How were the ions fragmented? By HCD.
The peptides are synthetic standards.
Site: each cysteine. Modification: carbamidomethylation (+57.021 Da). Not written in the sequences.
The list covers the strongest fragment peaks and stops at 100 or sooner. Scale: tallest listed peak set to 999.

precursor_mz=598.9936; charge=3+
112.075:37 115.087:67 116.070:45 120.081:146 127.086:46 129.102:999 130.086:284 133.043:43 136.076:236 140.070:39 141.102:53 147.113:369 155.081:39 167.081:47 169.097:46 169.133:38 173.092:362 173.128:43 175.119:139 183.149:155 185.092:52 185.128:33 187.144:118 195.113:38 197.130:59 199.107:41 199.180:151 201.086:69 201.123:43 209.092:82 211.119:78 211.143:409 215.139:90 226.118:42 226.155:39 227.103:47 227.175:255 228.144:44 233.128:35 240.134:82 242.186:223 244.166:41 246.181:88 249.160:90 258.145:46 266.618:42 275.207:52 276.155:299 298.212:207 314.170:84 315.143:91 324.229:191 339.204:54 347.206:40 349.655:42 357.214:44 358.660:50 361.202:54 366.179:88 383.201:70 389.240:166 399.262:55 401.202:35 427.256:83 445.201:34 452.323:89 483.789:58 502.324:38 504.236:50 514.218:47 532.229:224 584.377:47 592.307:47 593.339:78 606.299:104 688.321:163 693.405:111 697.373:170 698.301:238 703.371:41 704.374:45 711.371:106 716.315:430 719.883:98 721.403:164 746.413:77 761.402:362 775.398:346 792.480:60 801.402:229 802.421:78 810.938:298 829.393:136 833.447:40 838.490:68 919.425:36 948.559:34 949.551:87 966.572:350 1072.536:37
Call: ARCGSPSLPERPLQVK (99%)
Modifications: only the fixed ones; Molecular formula: C76H131N25O23S; Theoretical neutral mass: 1793.9570 Da; Precursor mass error: +1.1 ppm; Intensity explained: 44%; Bonds covered: 11 of 15
Marked peaks: 129.102 [y1-H2O]; 130.086 [y1-NH3]; 133.043 [C(cam) immonium]; 147.113 [y1]; 211.119 [b2-NH3]; 228.144 [b2]; 244.166 [y4^2]; 246.181 [y2]; 266.618 [b5^2]; 315.143 [b6^2]; 339.204 [PLQ internal]; 349.655 [b7-H2O^2]; 357.214 [y3-NH3]; 358.660 [b7^2]; 383.201 [PER internal]; 445.201 [b4]; 483.789 [y8^2]; 504.236 [a5]; 514.218 [b5-H2O]; 532.229 [b5]; 584.377 [y5]; 593.339 [PERPL internal]; 606.299 [b11^2]; 688.321 [a7]; 698.301 [b7-H2O]; 711.371 [b13^2]; 716.315 [b7]; 721.403 [PERPLQ internal]; 775.398 [b14^2]; 801.402 [a8]; 829.393 [b8]; 948.559 [y8-H2O]; 949.551 [y8-NH3]; 966.572 [y8]